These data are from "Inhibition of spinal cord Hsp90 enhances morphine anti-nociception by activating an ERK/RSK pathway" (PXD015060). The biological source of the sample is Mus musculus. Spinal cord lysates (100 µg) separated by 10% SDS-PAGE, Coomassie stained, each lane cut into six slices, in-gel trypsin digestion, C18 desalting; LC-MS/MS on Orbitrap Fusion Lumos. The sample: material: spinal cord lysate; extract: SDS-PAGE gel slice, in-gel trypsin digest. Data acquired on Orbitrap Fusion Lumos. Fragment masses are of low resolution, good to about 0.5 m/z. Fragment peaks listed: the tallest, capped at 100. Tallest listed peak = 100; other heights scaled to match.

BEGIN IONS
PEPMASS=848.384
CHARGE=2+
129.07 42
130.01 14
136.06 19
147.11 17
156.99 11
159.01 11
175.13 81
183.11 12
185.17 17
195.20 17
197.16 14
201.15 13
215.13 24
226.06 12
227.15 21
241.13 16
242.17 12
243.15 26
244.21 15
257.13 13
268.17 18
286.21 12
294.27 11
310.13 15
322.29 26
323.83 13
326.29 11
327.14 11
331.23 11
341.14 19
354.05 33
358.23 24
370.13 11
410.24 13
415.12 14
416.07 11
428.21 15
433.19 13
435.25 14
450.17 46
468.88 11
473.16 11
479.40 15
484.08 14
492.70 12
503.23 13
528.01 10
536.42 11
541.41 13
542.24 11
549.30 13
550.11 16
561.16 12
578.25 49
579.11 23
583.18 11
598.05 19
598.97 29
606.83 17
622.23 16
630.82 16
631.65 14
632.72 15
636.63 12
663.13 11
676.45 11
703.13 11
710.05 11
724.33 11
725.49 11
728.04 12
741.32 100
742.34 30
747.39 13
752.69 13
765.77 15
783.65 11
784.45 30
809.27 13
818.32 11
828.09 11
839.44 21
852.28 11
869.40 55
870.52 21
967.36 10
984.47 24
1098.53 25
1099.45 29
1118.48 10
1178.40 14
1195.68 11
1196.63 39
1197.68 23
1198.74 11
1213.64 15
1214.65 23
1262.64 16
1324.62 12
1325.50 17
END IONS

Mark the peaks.
175.13 [y1 +R] | 322.29 [y2 +F] | 450.17 [y3 +Q] | 578.25 [y4 +Q] | 741.32 [y5 +Y] | 869.40 [y6 +K] | 435.25 [y6^2+] | 984.47 [y7 +D] | 492.70 [y7^2+] | 1098.53 [y8 +N] | 1213.64 [y9 +D] | 241.13 [b2 +[Ammonia-loss]-QE] | 354.05 [b3 +L] | 1118.48 [b9] | 433.19 [y3-NH3] | 724.33 [y5-NH3] | 1325.50 [y10-NH3] | 809.27 [b7-H2O] | 839.44 [parent-H2O^2+] | 136.06 [Y immonium] | 579.11 [y4 13C] | 742.34 [y5 13C] | 870.52 [y6 13C]

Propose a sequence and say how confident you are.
{"[Ammonia-loss]-QELEDNDKYQQFR": "99%"}